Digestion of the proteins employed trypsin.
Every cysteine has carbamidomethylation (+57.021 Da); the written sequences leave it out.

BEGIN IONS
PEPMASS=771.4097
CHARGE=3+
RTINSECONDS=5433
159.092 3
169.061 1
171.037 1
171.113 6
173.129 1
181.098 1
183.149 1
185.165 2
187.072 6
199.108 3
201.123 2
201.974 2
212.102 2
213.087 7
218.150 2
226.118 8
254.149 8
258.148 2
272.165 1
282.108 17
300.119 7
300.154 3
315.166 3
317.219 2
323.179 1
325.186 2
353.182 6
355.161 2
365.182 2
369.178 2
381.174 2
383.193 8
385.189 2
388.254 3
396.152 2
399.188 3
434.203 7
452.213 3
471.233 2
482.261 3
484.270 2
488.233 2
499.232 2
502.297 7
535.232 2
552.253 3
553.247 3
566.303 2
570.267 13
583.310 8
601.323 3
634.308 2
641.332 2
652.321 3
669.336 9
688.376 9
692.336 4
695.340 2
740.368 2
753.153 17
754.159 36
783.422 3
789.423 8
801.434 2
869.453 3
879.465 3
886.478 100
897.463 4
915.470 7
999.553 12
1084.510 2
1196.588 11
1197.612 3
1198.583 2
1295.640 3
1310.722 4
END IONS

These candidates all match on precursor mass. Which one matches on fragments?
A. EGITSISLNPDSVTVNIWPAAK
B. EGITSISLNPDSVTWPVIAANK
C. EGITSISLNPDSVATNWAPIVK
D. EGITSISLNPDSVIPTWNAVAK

The peptide is EGITSISLNPDSVIPTWNAVAK (D). b and y ions matched in the spectrum: 9 for A, 8 for B, 8 for C and 13 for D.

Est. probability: 99%
Matched peaks: y8 (886.478), internal PDS-H2O (282.108), internal PTWNA (570.267), y9 (999.553), b12-H2O (1196.588), internal PTWNAV (669.336), b4-H2O (383.193), y7 (789.423), b6-H2O (583.310), internal PDS (300.119), internal PD (213.087), y5 (502.297), b9 (915.470), b2 (187.072), internal GI (171.113), b9-H2O (897.463), b12-H2O M+1 (1197.612), y8-NH3 (869.453), internal PDSV (399.188), W immonium (159.092), b8-H2O (783.422), b13-H2O (1295.640), b6 (601.323), y4 (388.254), internal PT (199.108), b3 (300.154), internal SLN (315.166), internal PTW (385.189), y2 (218.150), b8 (801.434), internal NP (212.102), b5 (488.233), internal WNAV (471.233), y3 (317.219), internal PTWN (499.232), y2-NH3 (201.123), internal LNP (325.186), b2-H2O (169.061), internal PT-H2O (181.098), a3 (272.165)